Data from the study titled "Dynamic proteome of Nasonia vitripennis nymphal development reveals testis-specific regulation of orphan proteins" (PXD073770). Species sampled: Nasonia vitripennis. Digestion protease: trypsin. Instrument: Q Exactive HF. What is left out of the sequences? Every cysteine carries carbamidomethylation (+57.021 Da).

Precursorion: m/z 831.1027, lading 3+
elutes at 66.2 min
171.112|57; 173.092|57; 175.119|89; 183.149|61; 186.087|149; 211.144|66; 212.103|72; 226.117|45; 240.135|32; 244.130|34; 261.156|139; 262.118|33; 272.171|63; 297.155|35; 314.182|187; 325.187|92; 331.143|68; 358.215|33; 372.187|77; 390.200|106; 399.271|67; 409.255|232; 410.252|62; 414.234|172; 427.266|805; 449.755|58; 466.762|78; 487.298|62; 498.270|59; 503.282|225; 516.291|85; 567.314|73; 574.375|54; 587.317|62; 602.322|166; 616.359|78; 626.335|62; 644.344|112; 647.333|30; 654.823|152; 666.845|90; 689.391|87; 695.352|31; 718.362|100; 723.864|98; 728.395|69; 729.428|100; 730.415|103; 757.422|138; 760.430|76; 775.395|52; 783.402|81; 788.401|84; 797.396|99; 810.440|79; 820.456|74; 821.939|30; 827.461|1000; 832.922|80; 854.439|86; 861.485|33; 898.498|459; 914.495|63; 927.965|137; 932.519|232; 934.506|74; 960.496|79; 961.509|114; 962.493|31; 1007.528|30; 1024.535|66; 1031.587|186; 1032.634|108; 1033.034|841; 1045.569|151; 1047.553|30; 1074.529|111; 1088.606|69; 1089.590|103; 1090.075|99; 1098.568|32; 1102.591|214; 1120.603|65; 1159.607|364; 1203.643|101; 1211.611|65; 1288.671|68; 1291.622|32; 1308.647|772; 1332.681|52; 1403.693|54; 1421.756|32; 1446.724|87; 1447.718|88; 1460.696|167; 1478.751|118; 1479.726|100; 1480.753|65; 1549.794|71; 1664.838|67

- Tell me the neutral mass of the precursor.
  Neutral mass = 3 × (m/z − 1.00728) = 2490.286 Da.

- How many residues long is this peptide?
  Residue count: 24.

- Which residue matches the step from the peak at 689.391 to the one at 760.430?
  Difference 71.039, in line with alanine (A) (residue mass 71.037).

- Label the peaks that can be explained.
  261.156: y2+ +NK, 390.200: y3+ +E, 503.282: y4+ +L, 616.359: y5+ +I, 730.415: y6+ +N, 827.461: y7+ +P, 414.234: y7++, 898.498: y8+ +A, 449.755: y8++, 1045.569: y9+ +F, 1102.591: y10+ +G, 1159.607: y11+ +G, 1288.671: y12+ +E, 1403.693: y13+ +D, 1460.696: y14+ +G, 574.375: b5+, 689.391: b6+ +D, 760.430: b7+ +A, 861.485: b8+ +T, 932.519: b9+ +A, 466.762: b9++, 1031.587: b10+ +V, 516.291: b10++, 1088.606: b11+ +G, 1203.643: b12+ +D, 602.322: b12++, 1332.681: b13+ +E, 666.845: b13++, 695.352: b14++ +G, 1446.724: b15+ +G, 723.864: b15++, 797.396: b16++ +F, 1664.838: b17+ +A, 832.922: b17++, 244.130: y2-NH3+, 372.187: y3-H2O+, 810.440: y7-NH3+, 914.495: b9-H2O+, 788.401: b16-H2O++, 171.112: int(GL), 173.092: int(AT), 212.103: int(PN), 262.118: int(GGF), 325.187: int(PNI), 567.314: int(PNILE), 1447.718: b15+ M+1

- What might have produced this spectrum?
  1) KKFGLDATAVGDEGGFAPNILENK	99%
Looks chimeric with: GQKIPIFSAAGLPHNEIAAQICR, charge 3, m/z 831.11; its peaks: 175.119: y1+, 186.087: b2+, 314.182: b3+, 427.266: b4+, 647.333: y5+, 718.362: y6+, 960.496: y8+, 1074.529: y9+, 1308.647: y11+, 1478.751: y13+, 1549.794: y14+